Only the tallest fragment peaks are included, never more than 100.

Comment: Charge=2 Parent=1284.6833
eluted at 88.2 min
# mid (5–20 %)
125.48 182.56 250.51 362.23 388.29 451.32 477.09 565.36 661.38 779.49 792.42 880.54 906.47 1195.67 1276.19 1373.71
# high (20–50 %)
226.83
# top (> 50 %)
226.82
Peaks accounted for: 906.47: b6, 661.38: b4, 451.32: y1, 565.36: y2, 779.49: y4, 1276.19: parent-17^2+, 792.42: b5, 1195.67: y7, 1373.71: b10, 880.54: y5, 362.23: b1
Proposed peptide: [TMTpro]-GLGEMNPEQLWETTLNK[TMTpro] (99%)
Molecular formula: C101[13C]14H184N24[15N]4O35S
Theoretical neutral mass: 2567.3551 Da
Error: -1.2 ppm
Matched intensity: 43%
Bonds covered: 9 of 16
Organism: Bdellovibrio bacteriovorus
Observed mass: 2567.352 Da

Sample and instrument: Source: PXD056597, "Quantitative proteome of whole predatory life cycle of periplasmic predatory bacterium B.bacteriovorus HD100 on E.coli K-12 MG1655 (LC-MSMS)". The sample comes from Bdellovibrio bacteriovorus HD100. Recorded for this sample: strain: HD100 and K-12 MG1655; material: cell pellet; genotype: wild type; medium: Ca/HEPES buffer. Enzymatic digestion was performed using trypsin. Data acquired on Orbitrap Fusion Lumos.